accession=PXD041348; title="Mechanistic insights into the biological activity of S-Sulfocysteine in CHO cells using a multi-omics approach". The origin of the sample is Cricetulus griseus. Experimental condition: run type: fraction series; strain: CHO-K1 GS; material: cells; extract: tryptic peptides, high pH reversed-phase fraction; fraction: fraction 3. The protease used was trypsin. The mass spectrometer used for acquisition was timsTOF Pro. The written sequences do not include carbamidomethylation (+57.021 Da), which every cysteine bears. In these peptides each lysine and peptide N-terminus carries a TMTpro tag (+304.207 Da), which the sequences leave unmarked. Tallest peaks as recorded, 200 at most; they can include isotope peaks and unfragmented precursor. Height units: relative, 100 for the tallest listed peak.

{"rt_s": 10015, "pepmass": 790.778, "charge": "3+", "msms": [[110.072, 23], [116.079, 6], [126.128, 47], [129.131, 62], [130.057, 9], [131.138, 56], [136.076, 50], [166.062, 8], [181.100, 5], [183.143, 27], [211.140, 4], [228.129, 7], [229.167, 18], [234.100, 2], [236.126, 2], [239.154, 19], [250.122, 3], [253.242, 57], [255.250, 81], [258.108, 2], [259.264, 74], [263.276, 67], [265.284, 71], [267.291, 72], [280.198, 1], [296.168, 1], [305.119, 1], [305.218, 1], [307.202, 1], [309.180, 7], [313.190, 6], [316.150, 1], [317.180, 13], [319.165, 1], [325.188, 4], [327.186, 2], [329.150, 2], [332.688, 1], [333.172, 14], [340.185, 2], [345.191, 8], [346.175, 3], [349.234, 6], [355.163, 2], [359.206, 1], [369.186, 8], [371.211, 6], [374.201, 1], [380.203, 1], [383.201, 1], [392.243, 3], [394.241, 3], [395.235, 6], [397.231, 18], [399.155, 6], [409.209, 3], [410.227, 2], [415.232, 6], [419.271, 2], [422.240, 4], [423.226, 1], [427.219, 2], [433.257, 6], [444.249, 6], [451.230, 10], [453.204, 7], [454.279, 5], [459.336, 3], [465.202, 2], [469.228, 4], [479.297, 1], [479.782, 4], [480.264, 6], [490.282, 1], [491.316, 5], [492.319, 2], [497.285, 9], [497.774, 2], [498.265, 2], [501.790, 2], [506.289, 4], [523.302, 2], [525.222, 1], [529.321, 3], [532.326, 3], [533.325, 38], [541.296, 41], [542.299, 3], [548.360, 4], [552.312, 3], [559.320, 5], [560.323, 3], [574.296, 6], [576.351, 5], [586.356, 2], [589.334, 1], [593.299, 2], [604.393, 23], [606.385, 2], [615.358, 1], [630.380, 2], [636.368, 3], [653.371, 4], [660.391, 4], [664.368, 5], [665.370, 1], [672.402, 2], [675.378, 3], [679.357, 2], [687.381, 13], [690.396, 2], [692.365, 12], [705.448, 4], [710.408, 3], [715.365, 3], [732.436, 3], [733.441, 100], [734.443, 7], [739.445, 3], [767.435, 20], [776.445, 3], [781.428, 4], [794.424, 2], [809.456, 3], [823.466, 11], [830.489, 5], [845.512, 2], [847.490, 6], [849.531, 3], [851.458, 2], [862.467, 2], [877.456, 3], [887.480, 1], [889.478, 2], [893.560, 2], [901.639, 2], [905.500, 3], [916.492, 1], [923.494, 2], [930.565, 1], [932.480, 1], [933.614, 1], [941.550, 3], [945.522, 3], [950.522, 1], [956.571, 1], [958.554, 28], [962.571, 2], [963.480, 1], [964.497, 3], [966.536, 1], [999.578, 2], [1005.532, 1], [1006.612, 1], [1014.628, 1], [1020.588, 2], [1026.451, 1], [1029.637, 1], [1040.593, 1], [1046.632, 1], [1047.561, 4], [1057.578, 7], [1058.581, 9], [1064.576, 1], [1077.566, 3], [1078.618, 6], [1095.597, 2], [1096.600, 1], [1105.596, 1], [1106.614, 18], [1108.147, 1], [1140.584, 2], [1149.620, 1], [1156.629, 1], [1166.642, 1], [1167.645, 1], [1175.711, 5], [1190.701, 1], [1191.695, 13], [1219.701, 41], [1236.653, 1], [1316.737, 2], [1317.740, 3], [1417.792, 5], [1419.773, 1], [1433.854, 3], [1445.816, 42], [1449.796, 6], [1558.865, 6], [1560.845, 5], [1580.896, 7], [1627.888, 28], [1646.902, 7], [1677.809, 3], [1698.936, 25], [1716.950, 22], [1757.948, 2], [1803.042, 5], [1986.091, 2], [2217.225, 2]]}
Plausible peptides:
1. LDPHPELLPELSALPPINT [99%]
Modified residues: only the fixed ones | Backbone bonds with an ion: 12 of 18 | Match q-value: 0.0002 | Neutral mass: 2369.312 Da | Residues whose order the peaks leave open: L1-D2, P5-L7, P16-T19
Peak annotations: {"110.072": "imm(H)", "126.128": "reporter ion", "129.131": "reporter ion", "131.138": "reporter ion", "325.188": "int(PIN)", "340.185": "int(PEL)", "422.240": "int(PPIN)", "427.219": "y4-NH3", "444.249": "y4", "533.325": "b2", "541.296": "y5", "542.299": "y5 13C", "574.296": "int(PHPEL)", "630.380": "b3", "636.368": "y6-H2O", "687.381": "int(PHPELL)", "739.445": "a4", "767.435": "b4", "823.466": "b12(2+)", "862.467": "y16-NH3(2+)", "1078.618": "a7", "1106.614": "b7", "1219.701": "b8", "1316.737": "b9", "1317.740": "b9 13C", "1417.792": "a10", "1445.816": "b10", "1558.865": "b11", "1627.888": "b12-H2O", "1698.936": "b13-H2O", "1716.950": "b13"}